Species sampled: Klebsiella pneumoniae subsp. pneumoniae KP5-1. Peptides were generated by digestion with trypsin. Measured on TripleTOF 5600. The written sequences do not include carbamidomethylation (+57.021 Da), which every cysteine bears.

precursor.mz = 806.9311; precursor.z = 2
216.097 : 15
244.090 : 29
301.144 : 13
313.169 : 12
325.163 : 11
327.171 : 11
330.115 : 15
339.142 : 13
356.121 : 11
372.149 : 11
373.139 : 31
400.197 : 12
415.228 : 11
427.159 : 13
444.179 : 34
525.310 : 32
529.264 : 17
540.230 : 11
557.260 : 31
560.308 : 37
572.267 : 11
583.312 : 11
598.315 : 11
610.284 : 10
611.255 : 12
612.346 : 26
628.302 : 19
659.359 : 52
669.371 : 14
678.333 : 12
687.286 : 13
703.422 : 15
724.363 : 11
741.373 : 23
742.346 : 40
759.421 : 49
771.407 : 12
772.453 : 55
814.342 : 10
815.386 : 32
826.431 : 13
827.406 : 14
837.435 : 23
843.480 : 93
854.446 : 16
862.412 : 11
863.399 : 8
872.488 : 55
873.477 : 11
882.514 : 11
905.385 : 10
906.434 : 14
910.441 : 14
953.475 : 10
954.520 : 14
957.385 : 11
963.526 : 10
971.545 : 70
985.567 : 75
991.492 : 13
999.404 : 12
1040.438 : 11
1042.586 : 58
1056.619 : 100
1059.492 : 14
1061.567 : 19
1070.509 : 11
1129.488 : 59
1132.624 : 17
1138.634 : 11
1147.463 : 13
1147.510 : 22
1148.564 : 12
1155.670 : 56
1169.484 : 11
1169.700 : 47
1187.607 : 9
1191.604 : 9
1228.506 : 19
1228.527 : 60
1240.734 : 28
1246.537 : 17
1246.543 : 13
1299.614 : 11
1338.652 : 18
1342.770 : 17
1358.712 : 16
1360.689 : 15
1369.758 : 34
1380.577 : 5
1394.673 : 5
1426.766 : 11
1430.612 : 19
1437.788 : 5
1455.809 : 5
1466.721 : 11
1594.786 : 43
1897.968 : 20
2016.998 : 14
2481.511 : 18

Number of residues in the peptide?
Number of residues: 14.

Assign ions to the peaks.
y4 at 525.31 | y5 at 612.35 | y6 at 759.42 | y7 at 872.49 | y8 at 985.57 | y9 at 1056.62 | y10 at 1169.70 | y11 at 1240.73 | y12 at 1369.76 | b2 at 244.09 | b3 at 373.14 | b4 at 444.18 | b5 at 557.26 | b6 at 628.30 | b7 at 741.37 | b8 at 854.45 | b12 at 1338.65 | b13 at 1466.72 | b3-NH3 at 356.12 | b4-NH3 at 427.16 | b5-NH3 at 540.23 | b6-H2O at 610.28 | b6-NH3 at 611.26 | b7-NH3 at 724.36 | b8-NH3 at 837.44 | b10-H2O at 1070.51 | a2 at 216.10 | a5 at 529.26 | y7 isotope at 873.48

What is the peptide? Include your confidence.
NEEALALLFSHLQK (confident, 99%)

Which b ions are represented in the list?
b2, b3, b4, b5, b6, b7, b8, b12 and b13.